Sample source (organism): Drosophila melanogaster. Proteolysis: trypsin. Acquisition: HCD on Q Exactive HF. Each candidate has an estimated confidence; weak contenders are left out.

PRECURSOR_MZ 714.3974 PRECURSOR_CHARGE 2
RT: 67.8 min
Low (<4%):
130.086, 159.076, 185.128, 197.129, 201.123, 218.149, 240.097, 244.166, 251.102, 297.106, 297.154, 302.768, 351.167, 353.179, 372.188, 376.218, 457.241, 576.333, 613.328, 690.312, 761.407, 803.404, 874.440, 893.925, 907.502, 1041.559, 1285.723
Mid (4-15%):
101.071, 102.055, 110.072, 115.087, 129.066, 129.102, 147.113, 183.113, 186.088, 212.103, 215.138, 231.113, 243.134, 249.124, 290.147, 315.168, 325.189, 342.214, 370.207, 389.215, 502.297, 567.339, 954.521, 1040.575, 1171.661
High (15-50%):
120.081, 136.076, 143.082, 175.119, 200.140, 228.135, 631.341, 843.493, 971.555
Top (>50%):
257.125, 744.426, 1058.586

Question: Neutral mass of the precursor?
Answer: 1426.780 Da, calculated as (m/z − 1.00728) × 2.

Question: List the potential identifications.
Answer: AANLSQVIELVDR [99%]

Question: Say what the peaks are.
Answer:
immonium Q: 101.071
immonium E: 102.055
a2: 115.087
b2: 143.082
y1: 175.119
internal LS-H2O: 183.113
internal AN: 186.088
internal NL-CO: 200.140
internal LS: 201.123
internal IE-CO: 215.138
internal NL: 228.135
b3-NH3: 240.097
internal IE: 243.134
b3: 257.125
y2: 290.147
internal NLS-H2O: 297.154
internal NLS: 315.168
a4: 342.214
b4-NH3: 353.179
b4: 370.207
y3-NH3: 372.188
y3: 389.215
b5: 457.241
y4: 502.297
y5-H2O: 613.328
y5: 631.341
y6: 744.426
y7: 843.493
y8-NH3: 954.521
y8: 971.555
y9-H2O: 1040.575
y9-NH3: 1041.559
y9: 1058.586
y10: 1171.661
y11: 1285.723